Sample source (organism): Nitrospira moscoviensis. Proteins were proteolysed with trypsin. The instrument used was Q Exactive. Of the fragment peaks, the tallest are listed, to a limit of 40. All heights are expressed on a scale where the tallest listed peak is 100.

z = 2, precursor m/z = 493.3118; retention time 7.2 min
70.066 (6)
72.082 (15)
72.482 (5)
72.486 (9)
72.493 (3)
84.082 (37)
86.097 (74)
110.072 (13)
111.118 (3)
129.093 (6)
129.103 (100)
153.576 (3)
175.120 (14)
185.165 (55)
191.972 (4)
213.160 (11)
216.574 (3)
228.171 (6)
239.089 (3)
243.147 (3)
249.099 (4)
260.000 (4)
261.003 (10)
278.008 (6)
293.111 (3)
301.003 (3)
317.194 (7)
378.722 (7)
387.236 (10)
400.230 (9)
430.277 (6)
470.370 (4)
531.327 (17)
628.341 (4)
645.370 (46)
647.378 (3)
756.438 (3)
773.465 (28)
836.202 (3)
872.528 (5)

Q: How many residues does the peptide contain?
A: Peptide length = 9 residues.

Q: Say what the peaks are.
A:
- 175.12: y1 +R
- 317.19: y3 +AA
- 430.28: y4 +L
- 531.33: y5 +T
- 645.37: y6 +N
- 773.47: y7 +K
- 387.24: y7++
- 872.53: y8 +V
- 213.16: b2 +IV
- 628.34: y6-NH3
- 756.44: y7-NH3
- 378.72: y7-NH3++
- 185.17: a2
- 228.17: VK internal
- 243.15: KN internal
- 72.08: V immonium
- 84.08: K-NH3 immonium
- 86.10: L/I immonium

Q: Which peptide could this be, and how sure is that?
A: IVKNTLAAR
Confidence: 0.99

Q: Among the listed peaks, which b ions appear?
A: b2.

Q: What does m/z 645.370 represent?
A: Peak m/z 645.370 -> y6: the last 6 residues (NTLAAR), charge 1+.

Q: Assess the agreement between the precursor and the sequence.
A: The error is +1.0 ppm, given a calculated m/z of 493.3113.

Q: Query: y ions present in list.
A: y1, y3, y4, y5, y6, y7 and y8.